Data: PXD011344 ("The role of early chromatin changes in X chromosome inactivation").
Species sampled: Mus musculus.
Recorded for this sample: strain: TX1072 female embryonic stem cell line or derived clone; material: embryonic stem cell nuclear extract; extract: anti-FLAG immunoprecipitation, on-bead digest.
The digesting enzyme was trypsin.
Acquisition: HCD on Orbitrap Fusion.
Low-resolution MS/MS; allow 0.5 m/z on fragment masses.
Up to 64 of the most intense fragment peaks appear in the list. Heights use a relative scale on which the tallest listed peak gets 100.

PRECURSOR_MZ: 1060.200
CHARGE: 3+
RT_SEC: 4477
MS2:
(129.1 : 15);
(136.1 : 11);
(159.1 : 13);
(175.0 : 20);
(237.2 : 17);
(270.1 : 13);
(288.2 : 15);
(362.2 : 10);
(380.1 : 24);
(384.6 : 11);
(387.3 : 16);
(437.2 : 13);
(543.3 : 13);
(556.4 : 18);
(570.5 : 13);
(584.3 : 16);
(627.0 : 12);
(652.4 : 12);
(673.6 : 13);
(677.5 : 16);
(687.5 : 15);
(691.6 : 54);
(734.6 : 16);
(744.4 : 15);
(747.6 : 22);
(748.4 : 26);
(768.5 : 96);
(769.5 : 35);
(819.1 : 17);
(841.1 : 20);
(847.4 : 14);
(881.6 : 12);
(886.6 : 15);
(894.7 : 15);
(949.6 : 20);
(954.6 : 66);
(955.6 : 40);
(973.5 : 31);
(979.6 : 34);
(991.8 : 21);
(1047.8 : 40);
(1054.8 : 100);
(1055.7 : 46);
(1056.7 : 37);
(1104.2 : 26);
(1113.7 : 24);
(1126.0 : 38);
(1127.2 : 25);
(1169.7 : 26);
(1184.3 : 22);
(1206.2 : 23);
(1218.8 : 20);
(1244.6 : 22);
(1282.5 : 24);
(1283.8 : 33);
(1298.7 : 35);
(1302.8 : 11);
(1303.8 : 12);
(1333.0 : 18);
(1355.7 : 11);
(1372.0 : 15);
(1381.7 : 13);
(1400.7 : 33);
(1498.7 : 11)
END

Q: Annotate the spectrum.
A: [(175.0, "y(1)"), (387.3, "y(3)"), (543.3, "y(5)"), (768.5, "y(7)"), (954.6, "y(8)"), (1282.5, "y(11)"), (1498.7, "y(13)"), (1372.0, "y(23)++"), (979.6, "y(25)+++"), (380.1, "b(3)"), (437.2, "b(4)"), (584.3, "b(5)"), (1244.6, "b(11)"), (1381.7, "b(12)"), (691.6, "b(12)++"), (841.1, "b(14)++"), (1206.2, "b(20)++"), (362.2, "b(3)-H2O"), (1047.8, "b(18)-H2O++"), (1104.2, "b(19)-H2O++"), (136.1, "imm(Y)"), (159.1, "imm(W)"), (769.5, "y(7) isotope"), (955.6, "y(8) isotope")]

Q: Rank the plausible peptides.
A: LEHGFYSNAPQHIWSENTIWPQGVLVR - 99%